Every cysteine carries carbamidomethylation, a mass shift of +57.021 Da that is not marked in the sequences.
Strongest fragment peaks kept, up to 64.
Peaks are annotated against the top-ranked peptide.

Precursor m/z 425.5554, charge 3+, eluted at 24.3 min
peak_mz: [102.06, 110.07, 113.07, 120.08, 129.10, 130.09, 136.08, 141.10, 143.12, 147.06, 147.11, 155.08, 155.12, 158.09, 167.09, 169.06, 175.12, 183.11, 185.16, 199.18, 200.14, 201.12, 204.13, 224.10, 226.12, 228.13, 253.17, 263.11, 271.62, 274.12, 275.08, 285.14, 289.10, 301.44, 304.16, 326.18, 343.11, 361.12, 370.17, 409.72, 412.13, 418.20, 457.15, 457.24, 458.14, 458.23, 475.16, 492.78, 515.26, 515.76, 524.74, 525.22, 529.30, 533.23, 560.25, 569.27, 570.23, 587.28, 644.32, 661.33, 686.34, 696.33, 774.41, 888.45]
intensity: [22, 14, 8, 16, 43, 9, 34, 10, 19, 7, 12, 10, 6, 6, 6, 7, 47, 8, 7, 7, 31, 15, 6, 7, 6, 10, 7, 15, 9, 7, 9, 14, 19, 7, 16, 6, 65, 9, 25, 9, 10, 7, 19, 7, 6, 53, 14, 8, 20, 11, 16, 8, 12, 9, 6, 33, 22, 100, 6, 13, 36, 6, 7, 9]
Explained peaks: {"y1 +R": 175.12, "y2 +E": 304.16, "y3 +N": 418.20, "y4 +D": 533.23, "y5 +K": 661.33, "y6 +I": 774.41, "y7 +N": 888.45, "y8^2+ +C": 524.74, "y1-NH3": 158.09, "a2": 199.18, "E immonium": 102.06}
Sequence: IICNIKDNER (good)
PTMs: only the fixed ones | Chemical formula: C52H91N17O18S | Calculated mass: 1273.6449 Da | Error: -0.4 ppm | Backbone bonds with an ion: 8 of 9

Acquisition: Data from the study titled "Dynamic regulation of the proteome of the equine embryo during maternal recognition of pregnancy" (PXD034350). The biological material was derived from Equus caballus. Sample conditions: material: embryo (conceptus). Protease for the digest: trypsin. Note that the data were acquired on Q Exactive HF with HCD fragmentation.